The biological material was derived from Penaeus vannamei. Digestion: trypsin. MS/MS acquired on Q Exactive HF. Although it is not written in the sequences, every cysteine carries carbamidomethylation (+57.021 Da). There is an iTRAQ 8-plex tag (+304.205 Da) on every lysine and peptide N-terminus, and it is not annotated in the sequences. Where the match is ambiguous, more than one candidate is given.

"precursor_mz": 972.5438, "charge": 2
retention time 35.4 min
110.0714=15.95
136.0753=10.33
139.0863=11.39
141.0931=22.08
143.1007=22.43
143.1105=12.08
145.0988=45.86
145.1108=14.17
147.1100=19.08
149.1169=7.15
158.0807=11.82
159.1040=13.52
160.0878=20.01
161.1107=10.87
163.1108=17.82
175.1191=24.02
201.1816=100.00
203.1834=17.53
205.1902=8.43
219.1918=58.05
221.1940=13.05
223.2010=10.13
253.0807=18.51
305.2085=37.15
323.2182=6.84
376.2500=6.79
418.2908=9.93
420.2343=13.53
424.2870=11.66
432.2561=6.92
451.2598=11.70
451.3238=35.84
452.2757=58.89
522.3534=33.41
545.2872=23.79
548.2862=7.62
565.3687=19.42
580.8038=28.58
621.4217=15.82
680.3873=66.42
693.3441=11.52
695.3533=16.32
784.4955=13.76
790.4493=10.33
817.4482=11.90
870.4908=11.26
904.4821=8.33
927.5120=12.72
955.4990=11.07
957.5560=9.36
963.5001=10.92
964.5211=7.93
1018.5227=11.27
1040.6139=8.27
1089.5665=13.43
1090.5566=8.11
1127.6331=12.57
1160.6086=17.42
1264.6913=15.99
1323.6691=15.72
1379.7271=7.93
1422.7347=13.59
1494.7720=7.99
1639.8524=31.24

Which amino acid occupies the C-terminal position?
That is lysine (K).

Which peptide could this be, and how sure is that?
FLDHSNAAYVAK
Estimated probability: 99%
Other candidates: n/a

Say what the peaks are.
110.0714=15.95 [imm. H]
136.0753=10.33 [imm. Y]
139.0863=11.39 [unknown]
141.0931=22.08 [unknown]
143.1007=22.43 [unknown]
143.1105=12.08 [unknown]
145.0988=45.86 [unknown]
145.1108=14.17 [unknown]
147.1100=19.08 [unknown]
149.1169=7.15 [unknown]
158.0807=11.82 [unknown]
159.1040=13.52 [unknown]
160.0878=20.01 [unknown]
161.1107=10.87 [unknown]
163.1108=17.82 [unknown]
175.1191=24.02 [unknown]
201.1816=100.00 [unknown]
203.1834=17.53 [unknown]
205.1902=8.43 [unknown]
219.1918=58.05 [unknown]
221.1940=13.05 [unknown]
223.2010=10.13 [unknown]
253.0807=18.51 [unknown]
305.2085=37.15 [unknown]
323.2182=6.84 [unknown]
376.2500=6.79 [unknown]
418.2908=9.93 [unknown]
420.2343=13.53 [unknown]
424.2870=11.66 [a1+]
432.2561=6.92 [unknown]
451.2598=11.70 [unknown]
451.3238=35.84 [y1+]
452.2757=58.89 [b1+]
522.3534=33.41 [y2+]
545.2872=23.79 [b7++]
548.2862=7.62 [unknown]
565.3687=19.42 [b2+]
580.8038=28.58 [b8++]
621.4217=15.82 [y3+]
680.3873=66.42 [b3+]
693.3441=11.52 [unknown]
695.3533=16.32 [unknown]
784.4955=13.76 [y4+]
790.4493=10.33 [unknown]
817.4482=11.90 [b4+]
870.4908=11.26 [unknown]
904.4821=8.33 [b5+]
927.5120=12.72 [unknown]
955.4990=11.07 [unknown]
957.5560=9.36 [unknown]
963.5001=10.92 [unknown]
964.5211=7.93 [unknown]
1018.5227=11.27 [b6+]
1040.6139=8.27 [y7+]
1089.5665=13.43 [b7+]
1090.5566=8.11 [unknown]
1127.6331=12.57 [y8+]
1160.6086=17.42 [b8+]
1264.6913=15.99 [y9+]
1323.6691=15.72 [b9+]
1379.7271=7.93 [y10+]
1422.7347=13.59 [b10+]
1494.7720=7.99 [unknown]
1639.8524=31.24 [unknown]